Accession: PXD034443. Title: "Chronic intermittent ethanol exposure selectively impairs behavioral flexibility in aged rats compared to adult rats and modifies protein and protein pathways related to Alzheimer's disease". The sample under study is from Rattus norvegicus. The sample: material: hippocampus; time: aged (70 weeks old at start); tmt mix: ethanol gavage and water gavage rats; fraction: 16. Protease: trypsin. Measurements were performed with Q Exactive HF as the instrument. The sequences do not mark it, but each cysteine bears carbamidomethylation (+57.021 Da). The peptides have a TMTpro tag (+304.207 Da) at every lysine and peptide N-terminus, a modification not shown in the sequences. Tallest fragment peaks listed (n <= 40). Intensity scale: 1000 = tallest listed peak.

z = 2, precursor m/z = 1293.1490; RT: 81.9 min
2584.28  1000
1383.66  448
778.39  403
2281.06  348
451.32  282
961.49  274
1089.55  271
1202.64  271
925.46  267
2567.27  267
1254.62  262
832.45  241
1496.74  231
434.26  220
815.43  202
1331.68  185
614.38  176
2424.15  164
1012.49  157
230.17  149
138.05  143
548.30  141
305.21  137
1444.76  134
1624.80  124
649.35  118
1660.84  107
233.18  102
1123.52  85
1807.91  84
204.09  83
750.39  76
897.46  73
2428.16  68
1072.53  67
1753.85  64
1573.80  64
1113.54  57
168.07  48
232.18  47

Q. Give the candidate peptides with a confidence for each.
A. ENTEFSELELQEW(+31.99)YK
ID confidence: probable
Lower-ranked matches: none found

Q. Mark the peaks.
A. 1383.66 -> b9, 778.39 -> b4, 451.32 -> y1, 961.49 -> y4, 1089.55 -> y5, 1202.64 -> y6, 925.46 -> b5, 1254.62 -> b8, 832.45 -> y3, 1496.74 -> b10, 434.26 -> b1, 815.43 -> y3-NH3, 1331.68 -> y7, 614.38 -> y2, 1012.49 -> b6, 548.30 -> b2, 305.21 -> cleaved tag, 1444.76 -> y8, 1624.80 -> b11, 649.35 -> b3, 1660.84 -> y10, 1123.52 -> b7-H2O, 1807.91 -> y11, 750.39 -> a4, 897.46 -> a5, 1072.53 -> y5-NH3, 1753.85 -> b12, 1573.80 -> y9

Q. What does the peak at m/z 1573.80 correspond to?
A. The peak at m/z 1573.80 comes from y9, that is, the last 9 residues (ELELQEWYK), charge 1+.

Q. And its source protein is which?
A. Neuron-specific calcium-binding protein hippocalcin (Hpca, P84076), residues 18 to 32; number of other genes with the same peptide: 1.